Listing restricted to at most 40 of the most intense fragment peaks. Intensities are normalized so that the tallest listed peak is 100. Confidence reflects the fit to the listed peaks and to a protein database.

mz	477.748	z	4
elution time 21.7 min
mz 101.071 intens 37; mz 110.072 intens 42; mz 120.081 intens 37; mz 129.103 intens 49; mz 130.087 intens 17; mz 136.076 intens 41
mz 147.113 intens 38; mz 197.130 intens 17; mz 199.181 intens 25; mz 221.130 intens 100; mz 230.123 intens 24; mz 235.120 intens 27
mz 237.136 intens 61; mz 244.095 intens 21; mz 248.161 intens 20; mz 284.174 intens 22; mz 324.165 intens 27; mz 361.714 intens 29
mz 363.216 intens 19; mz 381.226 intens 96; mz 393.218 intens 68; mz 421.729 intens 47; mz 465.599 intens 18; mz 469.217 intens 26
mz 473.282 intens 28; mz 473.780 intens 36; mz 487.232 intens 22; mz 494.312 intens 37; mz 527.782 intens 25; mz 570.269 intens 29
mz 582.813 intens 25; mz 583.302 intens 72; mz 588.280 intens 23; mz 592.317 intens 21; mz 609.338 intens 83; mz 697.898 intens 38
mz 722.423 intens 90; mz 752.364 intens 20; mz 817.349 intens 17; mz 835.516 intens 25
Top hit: VHSYTNDQQILDLPHK 0.99
Modifications: none
Intensity explained: 62%
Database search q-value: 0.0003
Observed mass: 1906.963 Da
Termini: one end was not made by the enzyme
Matched peaks: 101.071: immonium Q | 110.072: immonium H | 129.103: y1-H2O+ | 130.087: y1-NH3+ | 136.076: immonium Y | 147.113: y1+ | 235.120: PH internal | 237.136: b2+ | 244.095: DQ internal | 284.174: y2+ | 324.165: b3+ | 361.714: y6++ | 363.216: y3-H2O+ | 381.226: y3+ | 469.217: b4-H2O+ | 473.282: y8-H2O++ | 487.232: b4+ | 494.312: y4+ | 570.269: b5-H2O+ | 588.280: b5+ | 592.317: y5-NH3+ | 609.338: y5+ | 722.423: y6+ | 817.349: b7+ | 835.516: y7+

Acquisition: The biological material was derived from Desulfofundulus sp. TPOSR. The study asks which enzymes a newly isolated thermophilic sulfate reducer uses to oxidise methanol, since its methyl transferase operon is incomplete. Cells were grown with sulfate and methanol, ethanol or lactate as electron donor, in medium with or without cobalt and vitamin B12, and whole-cell proteomes were compared by label-free quantification. Experimental condition: strain: TPOSR (DSM 110707); genome: GCF_011393055.1; material: cells; treatment: lactate (20 mM) as electron donor; time: mid-exponential phase. Proteolytic enzyme: trypsin. How were the spectra acquired? On Orbitrap Exploris 480, using HCD.